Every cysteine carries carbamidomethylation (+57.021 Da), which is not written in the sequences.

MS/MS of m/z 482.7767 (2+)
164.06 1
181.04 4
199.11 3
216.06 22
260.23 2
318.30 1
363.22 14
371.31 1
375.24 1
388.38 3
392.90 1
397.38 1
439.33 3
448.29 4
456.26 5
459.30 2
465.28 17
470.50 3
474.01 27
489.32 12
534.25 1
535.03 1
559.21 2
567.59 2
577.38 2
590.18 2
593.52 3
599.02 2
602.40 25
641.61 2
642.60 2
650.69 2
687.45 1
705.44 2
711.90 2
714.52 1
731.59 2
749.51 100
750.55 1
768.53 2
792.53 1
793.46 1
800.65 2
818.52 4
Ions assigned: y3 +QLK (388.38); y4 +T (489.32); y5 +L (602.40); y6 +F (749.51); y7^2 +Q (439.33); b2 +SQ (216.06); b3 +F (363.22); b5 +LT (577.38); b7 +QL (818.52); b2-NH3 (199.11); b4-NH3 (459.30); b5-H2O (559.21); a4 (448.29); precursor-H2O^2 (474.01); y6 M+1 (750.55)
Possible peptides:
1. SQFLTQLK - confident
Theoretical neutral mass: 963.5389 Da
Precursor error: -0.1 ppm
Explained intensity: 76%
Bond coverage: 6 of 7
Source protein: 5-methyltetrahydrofolate-homocysteine methyltransferase (metH, A0A0H3KAS5)
Residues: 2-9
Taxon: Staphylococcus aureus
Precursor neutral mass: 963.539 Da

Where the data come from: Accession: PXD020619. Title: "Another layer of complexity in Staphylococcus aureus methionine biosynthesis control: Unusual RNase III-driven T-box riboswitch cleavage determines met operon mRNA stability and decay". The sample was sourced from Staphylococcus aureus subsp. aureus str. Newman. Conditions of this sample: strain: Newman; material: cells; medium: chemically defined medium without methionine; treatment: methionine addition after methionine deprivation; dose: 10 mM methionine. Protein cleavage by trypsin. Low-resolution MS/MS; allow 0.5 m/z on fragment masses.